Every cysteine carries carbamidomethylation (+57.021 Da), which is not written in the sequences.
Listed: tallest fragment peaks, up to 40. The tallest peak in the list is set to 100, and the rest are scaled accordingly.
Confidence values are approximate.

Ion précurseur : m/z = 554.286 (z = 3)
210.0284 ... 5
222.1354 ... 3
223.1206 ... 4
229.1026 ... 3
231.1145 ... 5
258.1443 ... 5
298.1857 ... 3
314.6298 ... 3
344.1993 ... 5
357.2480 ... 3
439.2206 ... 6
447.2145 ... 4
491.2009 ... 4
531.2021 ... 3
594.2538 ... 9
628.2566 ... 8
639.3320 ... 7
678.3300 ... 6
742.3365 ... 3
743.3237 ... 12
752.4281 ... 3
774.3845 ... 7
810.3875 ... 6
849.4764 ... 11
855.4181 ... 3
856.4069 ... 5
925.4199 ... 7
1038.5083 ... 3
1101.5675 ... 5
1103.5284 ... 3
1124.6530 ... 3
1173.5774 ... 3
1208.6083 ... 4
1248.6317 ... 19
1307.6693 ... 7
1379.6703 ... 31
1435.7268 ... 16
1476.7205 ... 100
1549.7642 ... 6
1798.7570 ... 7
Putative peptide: IAPMFDHPLSLYEK
Certainty: very strong
Modified residues: none
Formula: C78H117N17O21S
Explained intensity: 61%
Cleavages seen: 9 of 13
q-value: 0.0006
From protein: Cytochrome B pre-mRNA-processing protein 2 (CBP2, P03874)
Species: Saccharomyces cerevisiae
Precursor neutral mass: 1659.836 Da
Order taken from the database: D6-H7, S10-L11, Y12-K14
Ion assignments:
439.22  y3
639.33  y5
752.43  y6
849.48  y7
1101.57  y9
1248.63  y10
1379.67  y11
1476.72  y12
774.38  y13++
258.14  y2-H2O
229.10  internal PM
491.20  internal PMFD
531.20  internal MFDH
628.26  internal PMFDH

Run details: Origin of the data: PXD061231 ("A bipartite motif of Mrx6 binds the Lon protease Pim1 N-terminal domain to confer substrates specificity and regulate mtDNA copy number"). The material is from Saccharomyces cerevisiae. The sample: material: mitochondria. Digestion: trypsin. Spectra were acquired on impact II. The software merged each recognised isotope cluster into one peak at charge 1.